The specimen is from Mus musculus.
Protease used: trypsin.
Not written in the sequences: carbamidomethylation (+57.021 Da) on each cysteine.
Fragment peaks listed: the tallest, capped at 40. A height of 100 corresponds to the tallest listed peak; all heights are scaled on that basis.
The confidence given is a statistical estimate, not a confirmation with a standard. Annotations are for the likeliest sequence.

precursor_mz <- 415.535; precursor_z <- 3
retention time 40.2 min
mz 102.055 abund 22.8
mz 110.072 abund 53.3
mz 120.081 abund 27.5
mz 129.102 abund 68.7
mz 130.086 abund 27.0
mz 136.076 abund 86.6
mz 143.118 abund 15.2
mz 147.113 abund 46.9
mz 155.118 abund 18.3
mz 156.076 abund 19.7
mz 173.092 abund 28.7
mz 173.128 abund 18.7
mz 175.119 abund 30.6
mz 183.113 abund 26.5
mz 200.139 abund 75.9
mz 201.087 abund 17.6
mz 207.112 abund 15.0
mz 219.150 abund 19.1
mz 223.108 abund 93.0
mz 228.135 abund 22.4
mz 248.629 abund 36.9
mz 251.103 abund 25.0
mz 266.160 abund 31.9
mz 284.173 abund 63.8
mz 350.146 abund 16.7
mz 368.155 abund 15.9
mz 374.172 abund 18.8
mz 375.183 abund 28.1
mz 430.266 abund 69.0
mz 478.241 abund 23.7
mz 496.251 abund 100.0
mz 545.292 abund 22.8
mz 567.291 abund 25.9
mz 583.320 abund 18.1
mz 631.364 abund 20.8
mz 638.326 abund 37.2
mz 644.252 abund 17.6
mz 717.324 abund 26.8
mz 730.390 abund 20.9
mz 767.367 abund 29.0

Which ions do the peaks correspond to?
{"E immonium": 102.055, "H immonium": 110.072, "y1-H2O": 129.102, "y1-NH3": 130.086, "Y immonium": 136.076, "y1": 147.113, "int(EA-CO)": 173.092, "a2": 200.139, "int(EA)": 201.087, "int(SY-CO)": 223.108, "b2": 228.135, "y4^2": 248.629, "int(SY)": 251.103, "y2-H2O": 266.160, "y2": 284.173, "int(PDH)": 350.146, "y7-H2O^2": 375.183, "y4-H2O": 478.241, "y4": 496.251, "y5": 567.291, "y6": 638.326, "y7": 767.367}

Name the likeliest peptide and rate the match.
NLSYEAAPDHK (99%)

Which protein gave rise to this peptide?
Cadherin-16 (Cdh16, O88338), residues 519 to 529.

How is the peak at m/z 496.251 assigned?
Peak at m/z 496.251, assigned y4: the last 4 residues (PDHK), charge 1+.